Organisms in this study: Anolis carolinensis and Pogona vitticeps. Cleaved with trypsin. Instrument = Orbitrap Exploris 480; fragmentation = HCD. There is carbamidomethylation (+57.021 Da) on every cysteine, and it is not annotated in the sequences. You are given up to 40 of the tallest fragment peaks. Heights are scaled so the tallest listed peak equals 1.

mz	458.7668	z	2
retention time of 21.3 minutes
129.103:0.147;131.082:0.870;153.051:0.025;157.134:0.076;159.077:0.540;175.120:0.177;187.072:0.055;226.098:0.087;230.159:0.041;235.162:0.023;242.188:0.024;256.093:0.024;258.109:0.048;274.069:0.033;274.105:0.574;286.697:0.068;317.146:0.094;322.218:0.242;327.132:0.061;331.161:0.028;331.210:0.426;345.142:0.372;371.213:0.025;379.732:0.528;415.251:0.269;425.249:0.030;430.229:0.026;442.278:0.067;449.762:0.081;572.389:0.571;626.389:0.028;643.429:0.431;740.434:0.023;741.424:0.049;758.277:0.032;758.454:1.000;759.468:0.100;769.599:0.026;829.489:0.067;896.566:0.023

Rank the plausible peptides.
SADAIKGVR
ID confidence: 99%

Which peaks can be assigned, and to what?
131.082 [a2]; 159.077 [b2]; 175.120 [y1]; 187.072 [internal AD]; 230.159 [y4++]; 242.188 [internal IK]; 256.093 [b3-H2O]; 258.109 [internal ADA]; 274.105 [b3]; 286.697 [y5++]; 317.146 [a4]; 322.218 [y6++]; 327.132 [b4-H2O]; 331.210 [y3]; 345.142 [b4]; 371.213 [y7-NH3++]; 379.732 [y7++]; 415.251 [y8++]; 442.278 [y4-NH3]; 449.762 [p-H2O++]; 572.389 [y5]; 643.429 [y6]; 741.424 [y7-NH3]; 758.454 [y7]; 829.489 [y8]

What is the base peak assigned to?
The peak at m/z 758.454 belongs to y7, i.e. the last 7 residues (DAIKGVR), charge 1+.

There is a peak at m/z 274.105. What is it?
Assignment for m/z 274.105: b3, i.e. the first 3 residues (SAD), charge 1+.

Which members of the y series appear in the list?
y1, y3, y4, y5, y6, y7 and y8.

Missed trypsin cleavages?
Yes, 1: after K6.